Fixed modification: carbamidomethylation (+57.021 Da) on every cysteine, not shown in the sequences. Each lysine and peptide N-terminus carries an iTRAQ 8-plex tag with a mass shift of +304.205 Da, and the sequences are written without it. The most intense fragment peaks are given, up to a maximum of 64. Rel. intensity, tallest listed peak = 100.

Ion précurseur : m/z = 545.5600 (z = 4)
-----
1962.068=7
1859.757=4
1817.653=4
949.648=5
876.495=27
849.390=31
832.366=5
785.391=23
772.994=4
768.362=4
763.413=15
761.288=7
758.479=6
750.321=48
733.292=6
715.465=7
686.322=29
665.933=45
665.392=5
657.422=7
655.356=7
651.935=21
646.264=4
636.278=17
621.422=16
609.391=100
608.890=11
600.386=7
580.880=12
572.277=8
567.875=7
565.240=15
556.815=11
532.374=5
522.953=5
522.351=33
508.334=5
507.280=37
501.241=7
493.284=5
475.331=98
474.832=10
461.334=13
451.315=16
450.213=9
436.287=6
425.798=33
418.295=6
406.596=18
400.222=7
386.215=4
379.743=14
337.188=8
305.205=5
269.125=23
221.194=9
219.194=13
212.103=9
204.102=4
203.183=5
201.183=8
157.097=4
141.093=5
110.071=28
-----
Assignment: LKVPNGIVNADQM[Oxidation]R, almost certain, 99%
Formula: C80[13C]14H163N27[15N]2O27S | Theoretical neutral mass: 2178.2404 Da | Intensity explained: 57% | Precursor neutral mass: 2178.211 Da
Annotated peaks:
609.391  b6^2+
475.331  b3^2+
750.321  y6
665.933  b7^2+
425.798  b2^2+
849.390  y7
686.322  y6-CH4SO
269.125  PNG internal
785.391  y7-CH4SO
636.278  y5
565.240  y4
580.880  b5^2+
450.213  y3
212.103  PN internal
572.277  y5-CH4SO
715.465  b8^2+
501.241  y9-H2O^2+
657.422  b7-NH3^2+
600.386  b6-H2O^2+
418.295  b1
733.292  y6-NH3
949.648  b3
532.374  KV internal
832.366  y7-NH3
386.215  y3-CH4SO

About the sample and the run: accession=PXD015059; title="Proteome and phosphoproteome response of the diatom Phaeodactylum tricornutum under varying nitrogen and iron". Derived from Phaeodactylum tricornutum. Sample details: material: cells; fraction: fraction 4. Tandem mass spectra were obtained on LTQ Orbitrap Velos.